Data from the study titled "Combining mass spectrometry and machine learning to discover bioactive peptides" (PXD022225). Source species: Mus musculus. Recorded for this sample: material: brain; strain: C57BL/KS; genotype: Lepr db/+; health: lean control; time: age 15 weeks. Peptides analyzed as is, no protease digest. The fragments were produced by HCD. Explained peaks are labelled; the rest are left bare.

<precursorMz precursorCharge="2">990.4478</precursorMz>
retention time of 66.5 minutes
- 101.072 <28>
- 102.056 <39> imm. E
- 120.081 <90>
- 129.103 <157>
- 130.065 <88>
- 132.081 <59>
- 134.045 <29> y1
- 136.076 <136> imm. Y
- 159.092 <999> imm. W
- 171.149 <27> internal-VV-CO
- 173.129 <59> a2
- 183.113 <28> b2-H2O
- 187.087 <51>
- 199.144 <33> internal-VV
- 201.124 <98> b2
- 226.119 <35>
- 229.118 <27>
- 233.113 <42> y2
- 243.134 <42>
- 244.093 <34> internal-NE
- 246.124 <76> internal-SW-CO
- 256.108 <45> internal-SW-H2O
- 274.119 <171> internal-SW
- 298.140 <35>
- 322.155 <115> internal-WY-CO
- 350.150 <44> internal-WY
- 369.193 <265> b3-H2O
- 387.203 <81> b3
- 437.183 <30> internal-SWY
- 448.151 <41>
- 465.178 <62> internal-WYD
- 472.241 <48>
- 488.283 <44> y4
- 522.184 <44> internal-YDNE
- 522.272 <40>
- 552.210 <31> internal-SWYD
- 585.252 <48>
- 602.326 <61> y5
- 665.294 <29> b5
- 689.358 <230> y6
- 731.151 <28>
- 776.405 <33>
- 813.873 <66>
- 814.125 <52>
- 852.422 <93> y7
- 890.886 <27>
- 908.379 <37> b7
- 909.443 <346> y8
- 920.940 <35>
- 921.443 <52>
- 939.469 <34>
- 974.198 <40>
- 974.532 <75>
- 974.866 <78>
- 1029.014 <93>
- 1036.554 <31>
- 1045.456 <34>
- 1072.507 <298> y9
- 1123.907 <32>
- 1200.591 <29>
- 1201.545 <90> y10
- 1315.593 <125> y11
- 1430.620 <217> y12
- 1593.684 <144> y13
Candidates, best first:
1. ISWYDNEYGYSNRVVD (confidence 0.99)
Theoretical neutral mass: 1978.8697 Da
Matched intensity: 73%
Bond coverage: 13 of 15
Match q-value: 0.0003
Measured neutral mass: 1978.881 Da
Stretches of unproven order: I1-S2, R13-V14